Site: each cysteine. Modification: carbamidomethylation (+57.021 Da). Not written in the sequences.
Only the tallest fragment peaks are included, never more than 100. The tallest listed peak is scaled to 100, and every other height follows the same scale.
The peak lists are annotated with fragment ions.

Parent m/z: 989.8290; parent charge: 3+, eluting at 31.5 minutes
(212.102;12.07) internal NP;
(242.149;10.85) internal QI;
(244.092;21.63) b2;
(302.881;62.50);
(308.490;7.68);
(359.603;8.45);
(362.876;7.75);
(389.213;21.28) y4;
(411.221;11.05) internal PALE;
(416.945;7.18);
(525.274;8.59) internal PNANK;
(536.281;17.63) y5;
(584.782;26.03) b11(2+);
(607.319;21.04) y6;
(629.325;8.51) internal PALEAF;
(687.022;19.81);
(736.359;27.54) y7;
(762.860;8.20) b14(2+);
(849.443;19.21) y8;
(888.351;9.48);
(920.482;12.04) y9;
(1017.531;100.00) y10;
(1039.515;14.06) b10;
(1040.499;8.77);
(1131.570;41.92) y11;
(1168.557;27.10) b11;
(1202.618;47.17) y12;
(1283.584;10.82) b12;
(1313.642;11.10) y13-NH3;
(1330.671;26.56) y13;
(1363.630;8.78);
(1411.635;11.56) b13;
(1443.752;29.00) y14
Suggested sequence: ENPNANKGTLEDQIIQANPALEAFGNAK, very high
Cleavages seen: 16 of 27; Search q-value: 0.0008; Protein match: Myosin-6 (Myh6, Q02566); Taxon: Mus musculus; Measured neutral mass: 2966.465 Da; Order taken from the database: E1-N2, P3-L10, G25-K28

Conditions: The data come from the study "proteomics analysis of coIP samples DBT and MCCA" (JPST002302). The analysed material came from Mus musculus. Sample conditions: treatment: anti-DBT antibody pull-down. Protease used: trypsin. For these measurements the instrument was Q Exactive and fragmentation was done by HCD.